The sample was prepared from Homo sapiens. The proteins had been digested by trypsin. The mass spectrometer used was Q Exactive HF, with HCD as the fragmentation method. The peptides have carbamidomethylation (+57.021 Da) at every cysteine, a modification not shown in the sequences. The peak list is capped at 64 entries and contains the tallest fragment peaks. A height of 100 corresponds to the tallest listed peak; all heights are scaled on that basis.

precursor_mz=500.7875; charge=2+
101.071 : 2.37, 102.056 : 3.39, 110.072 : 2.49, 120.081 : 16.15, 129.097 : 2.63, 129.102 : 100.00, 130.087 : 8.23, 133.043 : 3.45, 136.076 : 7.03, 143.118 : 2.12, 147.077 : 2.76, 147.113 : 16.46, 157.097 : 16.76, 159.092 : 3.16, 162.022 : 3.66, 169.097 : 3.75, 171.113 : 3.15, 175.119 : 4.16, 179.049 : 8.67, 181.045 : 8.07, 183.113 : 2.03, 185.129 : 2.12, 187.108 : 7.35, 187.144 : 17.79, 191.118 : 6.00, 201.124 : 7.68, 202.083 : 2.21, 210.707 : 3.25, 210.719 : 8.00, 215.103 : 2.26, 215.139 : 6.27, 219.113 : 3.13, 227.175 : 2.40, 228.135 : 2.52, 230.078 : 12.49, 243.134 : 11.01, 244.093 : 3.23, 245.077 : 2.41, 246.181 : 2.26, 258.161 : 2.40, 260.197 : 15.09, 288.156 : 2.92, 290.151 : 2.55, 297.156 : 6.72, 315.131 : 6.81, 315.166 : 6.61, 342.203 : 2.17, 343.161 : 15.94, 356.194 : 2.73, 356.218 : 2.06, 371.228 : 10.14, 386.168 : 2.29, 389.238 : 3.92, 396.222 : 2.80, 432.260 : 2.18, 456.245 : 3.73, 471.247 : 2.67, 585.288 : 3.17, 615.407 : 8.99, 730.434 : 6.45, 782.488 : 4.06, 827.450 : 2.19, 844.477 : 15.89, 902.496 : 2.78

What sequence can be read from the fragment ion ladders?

Neutral mass 999.560 Da (precursor m/z 500.7875, 2+).

Beginning at water plus a proton (19.018), read the y ions from the C-terminus:
y1 147.113: +128.095 = K
y2 260.197: +113.084 = L/I
y3 389.238: +129.041 = E
y5 615.407: +226.169 = maybe L/I + L/I
y6 730.434: +115.027 = D
y7 844.477: +114.043 = N
Beyond the last y ion, up to the whole peptide (MH+): 156.09 = a gap that may be R, or G + V (this step gives no order)

For the b series, read from the N-terminus and start from a proton (1.007):
b ion 157.097: +156.090 = a gap that may be R, or G + V (this step gives no order)
b ion 386.168: +229.071 = a gap that may be D + N (this step gives no order)

Partial sequence: [156.090 Da]ND[226.169 Da]ELK. I and L are not distinguished.

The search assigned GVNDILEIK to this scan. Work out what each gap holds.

156.090: GV, 156.090 by calculation
226.169: IL, 226.168 by calculation
Calculated mass 999.560 Da; observed 999.560 Da.

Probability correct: 99%
Ions assigned:
E immonium	102.056
a2	129.102
y1-NH3	130.087
y1	147.113
b2	157.097
internal-ND-CO	202.083
internal-LE-CO	215.139
internal-IL	227.175
internal-ND	230.078
internal-LE	243.134
y2	260.197
internal-DIL	342.203
internal-NDI	343.161
internal-ILE	356.218
y3-H2O	371.228
b4	386.168
y3	389.238
internal-NDIL	456.245
internal-DILE	471.247
y5	615.407
y6	730.434
y7-NH3	827.450
y7	844.477